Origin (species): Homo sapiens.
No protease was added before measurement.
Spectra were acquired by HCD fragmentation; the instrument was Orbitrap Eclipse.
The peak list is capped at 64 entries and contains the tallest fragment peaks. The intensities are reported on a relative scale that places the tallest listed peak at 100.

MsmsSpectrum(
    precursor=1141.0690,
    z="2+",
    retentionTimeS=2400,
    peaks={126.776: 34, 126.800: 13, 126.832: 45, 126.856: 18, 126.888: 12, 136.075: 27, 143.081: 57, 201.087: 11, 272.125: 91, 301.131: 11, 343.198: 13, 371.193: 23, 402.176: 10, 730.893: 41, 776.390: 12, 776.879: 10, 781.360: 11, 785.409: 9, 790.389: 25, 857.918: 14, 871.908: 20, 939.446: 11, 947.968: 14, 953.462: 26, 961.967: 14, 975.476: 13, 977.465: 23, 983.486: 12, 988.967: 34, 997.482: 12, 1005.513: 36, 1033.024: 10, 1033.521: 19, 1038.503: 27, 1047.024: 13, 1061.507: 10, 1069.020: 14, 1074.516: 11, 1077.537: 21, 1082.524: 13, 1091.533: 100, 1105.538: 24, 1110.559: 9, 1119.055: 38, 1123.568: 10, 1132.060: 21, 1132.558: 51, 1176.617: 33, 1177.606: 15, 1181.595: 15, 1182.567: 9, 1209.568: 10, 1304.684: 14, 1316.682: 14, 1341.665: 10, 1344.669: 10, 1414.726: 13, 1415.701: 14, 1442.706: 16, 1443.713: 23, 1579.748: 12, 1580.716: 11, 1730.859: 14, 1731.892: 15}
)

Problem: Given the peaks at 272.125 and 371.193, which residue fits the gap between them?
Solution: Gap 99.068: valine (V), residue mass 99.068.

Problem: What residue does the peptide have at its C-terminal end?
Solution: V, that is, valine.

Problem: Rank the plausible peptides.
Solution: AAEVYGTERQPRTHYYAVAV
Conf.: high, 99%

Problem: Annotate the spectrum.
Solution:
b3 272.125
b2 143.081
prec-NH3(2+) 1132.558
y12(2+) 730.893
y17(2+) 1005.513
b17-NH3(2+) 988.967
y10 1176.617
Y immonium 136.075
b18-NH3(2+) 1038.503
b16-NH3(2+) 953.462
b14-NH3(2+) 790.389
b10 1105.538
b4 371.193
b13-NH3 isotope 1443.713
b9 977.465
a10 1077.537
prec-H2O(2+) 1132.060
b15-NH3(2+) 871.908
b13-NH3 1442.706
y11 1304.684
y15-NH3 1730.859
b16(2+) 961.967
b19(2+) 1082.524
a4 343.198
b18(2+) 1047.024
b14-NH3 1579.748
b17(2+) 997.482
internal AE 201.087
internal HY 301.131
b12-NH3 1341.665
y18-NH3(2+) 1061.507
internal THY 402.176

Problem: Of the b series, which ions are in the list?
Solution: b2, b3, b4, b9, b10, b16, b17, b18 and b19.